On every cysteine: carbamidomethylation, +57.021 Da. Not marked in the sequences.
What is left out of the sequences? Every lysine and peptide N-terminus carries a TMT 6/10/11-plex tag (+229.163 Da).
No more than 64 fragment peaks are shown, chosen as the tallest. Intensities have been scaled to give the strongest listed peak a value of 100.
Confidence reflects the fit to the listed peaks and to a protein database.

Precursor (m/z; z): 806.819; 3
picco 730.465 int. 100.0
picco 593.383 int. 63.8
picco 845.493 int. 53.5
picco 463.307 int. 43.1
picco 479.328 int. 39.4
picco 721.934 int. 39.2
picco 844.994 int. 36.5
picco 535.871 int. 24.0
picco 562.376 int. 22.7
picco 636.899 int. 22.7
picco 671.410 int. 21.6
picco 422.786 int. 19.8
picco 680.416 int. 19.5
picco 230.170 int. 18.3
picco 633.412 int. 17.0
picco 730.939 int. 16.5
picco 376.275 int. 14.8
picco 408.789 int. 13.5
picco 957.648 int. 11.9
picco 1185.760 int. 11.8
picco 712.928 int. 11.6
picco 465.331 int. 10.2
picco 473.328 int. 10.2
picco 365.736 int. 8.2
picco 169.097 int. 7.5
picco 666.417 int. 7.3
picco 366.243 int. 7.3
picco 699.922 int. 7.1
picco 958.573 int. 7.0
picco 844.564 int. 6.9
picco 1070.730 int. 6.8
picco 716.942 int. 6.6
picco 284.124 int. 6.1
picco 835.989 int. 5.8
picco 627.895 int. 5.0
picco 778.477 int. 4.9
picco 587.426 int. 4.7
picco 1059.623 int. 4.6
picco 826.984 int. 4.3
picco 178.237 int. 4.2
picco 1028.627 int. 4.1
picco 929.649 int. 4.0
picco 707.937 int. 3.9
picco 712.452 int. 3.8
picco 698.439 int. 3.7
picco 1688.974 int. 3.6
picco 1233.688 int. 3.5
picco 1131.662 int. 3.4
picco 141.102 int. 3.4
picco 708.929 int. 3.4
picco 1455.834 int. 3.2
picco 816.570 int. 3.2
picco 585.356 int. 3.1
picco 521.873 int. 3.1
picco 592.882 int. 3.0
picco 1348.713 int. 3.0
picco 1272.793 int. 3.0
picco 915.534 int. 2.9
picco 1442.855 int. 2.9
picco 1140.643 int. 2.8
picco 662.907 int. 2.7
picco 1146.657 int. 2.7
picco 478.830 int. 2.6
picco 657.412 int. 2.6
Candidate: KGSLLIDSSTIDPAVSK - confident, 99%
Matched intensity: 85%
Backbone bonds with an ion: 15 of 16
Taxon: Felis catus
Residues the ladder does not order: G2-S3
What each peak is: 376.275 y1; 463.307 y2; 562.376 y3; 633.412 y4; 730.465 y5; 365.736 y5++; 845.493 y6; 958.573 y7; 1059.623 y8; 1146.657 y9; 1233.688 y10; 1348.713 y11; 587.426 b1; 366.243 b3++; 844.564 b4; 422.786 b4++; 957.648 b5; 479.328 b5++; 1070.730 b6; 535.871 b6++; 1185.760 b7; 593.383 b7++; 1272.793 b8; 636.899 b8++; 680.416 b9++; 730.939 b10++; 1688.974 b12; 844.994 b12++; 712.452 y5-H2O; 627.895 b8-H2O++; 671.410 b9-H2O++; 1442.855 b10-H2O; 721.934 b10-H2O++; 778.477 b11-H2O++; 835.989 b12-H2O++; 816.570 a4; 929.649 a5; 141.102 internal PA-CO; 169.097 internal PA; 284.124 internal DPA; 230.170 intact tag

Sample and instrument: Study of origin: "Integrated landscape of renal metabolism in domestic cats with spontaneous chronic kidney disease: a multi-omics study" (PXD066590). The origin of the sample is Felis catus. Sample conditions: material: kidney cortex. The proteins underwent trypsin digestion. Mass spectrometer: Orbitrap Fusion Lumos.